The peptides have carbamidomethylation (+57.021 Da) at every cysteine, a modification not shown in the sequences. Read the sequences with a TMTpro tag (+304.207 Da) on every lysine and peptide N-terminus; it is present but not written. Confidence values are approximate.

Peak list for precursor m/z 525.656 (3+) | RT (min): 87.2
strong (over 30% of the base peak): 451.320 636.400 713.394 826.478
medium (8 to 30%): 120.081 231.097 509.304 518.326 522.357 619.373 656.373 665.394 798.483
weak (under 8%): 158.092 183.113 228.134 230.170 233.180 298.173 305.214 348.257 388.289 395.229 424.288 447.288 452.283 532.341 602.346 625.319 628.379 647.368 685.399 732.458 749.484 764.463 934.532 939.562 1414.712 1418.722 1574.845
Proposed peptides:
- FGFGLLNAK	confident
Modified residues: only the fixed ones | Molecular formula: C63[13C]14H121N13[15N]4O17 | Theoretical neutral mass: 1573.9477 Da | Source protein: Neuroendocrine convertase 1 (Pcsk1, P28840) | Protein positions: 439-447 | Precursor neutral mass: 1573.946 Da | Order not fixed by the main ion series: none
Explained peaks:
mz,ion
120.081,immonium F
228.134,int LN
305.214,tag ion
424.288,a1
451.320,y1
452.283,b1
509.304,b2
522.357,y2
619.373,y3-NH3
628.379,a3
636.400,y3
656.373,b3
685.399,a4
713.394,b4
732.458,y4-NH3
749.484,y4
798.483,a5
826.478,b5
939.562,b6

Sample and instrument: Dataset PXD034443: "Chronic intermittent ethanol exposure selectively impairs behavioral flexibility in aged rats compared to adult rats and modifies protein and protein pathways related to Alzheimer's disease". Organism: Rattus norvegicus. Sample conditions: material: hippocampus; time: aged (70 weeks old at start); tmt mix: ethanol gavage and water gavage rats; fraction: 4. Protein cleavage by trypsin. For these measurements the instrument was Q Exactive HF.